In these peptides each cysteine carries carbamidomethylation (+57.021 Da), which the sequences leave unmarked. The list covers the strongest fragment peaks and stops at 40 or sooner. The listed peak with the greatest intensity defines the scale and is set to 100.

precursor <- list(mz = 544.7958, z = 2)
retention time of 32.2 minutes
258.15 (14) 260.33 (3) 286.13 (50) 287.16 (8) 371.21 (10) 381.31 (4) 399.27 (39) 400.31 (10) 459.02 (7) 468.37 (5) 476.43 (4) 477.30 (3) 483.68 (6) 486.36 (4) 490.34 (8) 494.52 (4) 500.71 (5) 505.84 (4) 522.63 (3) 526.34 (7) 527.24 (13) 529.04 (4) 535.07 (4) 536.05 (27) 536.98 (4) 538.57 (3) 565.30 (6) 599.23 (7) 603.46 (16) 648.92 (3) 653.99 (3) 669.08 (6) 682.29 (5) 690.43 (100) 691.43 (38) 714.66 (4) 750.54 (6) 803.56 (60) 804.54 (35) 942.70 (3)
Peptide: DGLISLDDLK (0.99)
Theoretical neutral mass: 1087.5761 Da; Matched intensity: 79%; Neutral mass: 1087.577 Da
Peak identities: 260.33 y2 +LK, 490.34 y4 +DD, 603.46 y5 +L, 690.43 y6 +S, 803.56 y7 +I, 459.02 y8++ +L, 286.13 b3 +DGL, 399.27 b4 +I, 486.36 b5 +S, 381.31 b4-H2O, 468.37 b5-H2O, 258.15 a3, 371.21 a4, 536.05 precursor-H2O++, 400.31 b4 M+1, 691.43 y6 M+1, 804.54 y7 M+1

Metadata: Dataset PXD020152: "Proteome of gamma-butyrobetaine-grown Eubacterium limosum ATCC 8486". Biological source: Eubacterium limosum. The sample: strain: ATCC 8486; genome: CP019962.1; material: cells; treatment: gamma-butyrobetaine as growth substrate; dose: 50 mM; medium: defined anaerobic low salt medium. Proteins were cut into peptides with trypsin. Instrument: Orbitrap Fusion. Fragment m/z values are accurate only to about 0.5.